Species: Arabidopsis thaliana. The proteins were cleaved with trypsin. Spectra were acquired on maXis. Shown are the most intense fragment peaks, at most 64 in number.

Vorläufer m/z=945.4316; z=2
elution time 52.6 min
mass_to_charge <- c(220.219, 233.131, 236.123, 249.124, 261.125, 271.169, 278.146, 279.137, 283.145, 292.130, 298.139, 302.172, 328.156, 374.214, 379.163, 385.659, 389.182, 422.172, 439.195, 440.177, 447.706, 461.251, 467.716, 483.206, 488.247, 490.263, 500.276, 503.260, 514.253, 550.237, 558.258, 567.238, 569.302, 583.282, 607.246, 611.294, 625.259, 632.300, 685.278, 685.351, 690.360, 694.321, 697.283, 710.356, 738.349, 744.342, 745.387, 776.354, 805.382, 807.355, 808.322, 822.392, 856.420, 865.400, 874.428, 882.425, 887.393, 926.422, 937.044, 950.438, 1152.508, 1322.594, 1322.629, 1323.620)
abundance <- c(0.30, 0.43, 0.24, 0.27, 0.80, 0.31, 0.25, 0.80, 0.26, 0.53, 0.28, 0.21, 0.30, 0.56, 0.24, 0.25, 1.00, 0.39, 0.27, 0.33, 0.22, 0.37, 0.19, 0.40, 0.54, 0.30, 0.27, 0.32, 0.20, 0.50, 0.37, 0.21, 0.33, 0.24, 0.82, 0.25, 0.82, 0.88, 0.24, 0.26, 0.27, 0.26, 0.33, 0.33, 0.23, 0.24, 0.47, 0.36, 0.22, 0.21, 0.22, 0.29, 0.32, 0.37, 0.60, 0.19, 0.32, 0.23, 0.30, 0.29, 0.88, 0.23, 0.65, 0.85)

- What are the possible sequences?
  EFYQGIDYELEEGAAR, probability 99%

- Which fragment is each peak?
  249.124: a2 | 374.214: y4 | 422.172: b3-H2O | 439.195: int. FYQ | 440.177: b3 | 503.260: y5 | 550.237: b4-H2O | 607.246: b5-H2O | 625.259: b5 | 632.300: y6 | 710.356: a6 | 738.349: b6 | 745.387: y7 | 856.420: y8-H2O | 874.428: y8 | 1152.508: y10 | 1322.629: y12

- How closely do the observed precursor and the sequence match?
  Theoretical m/z 945.4312; mass error +0.4 ppm.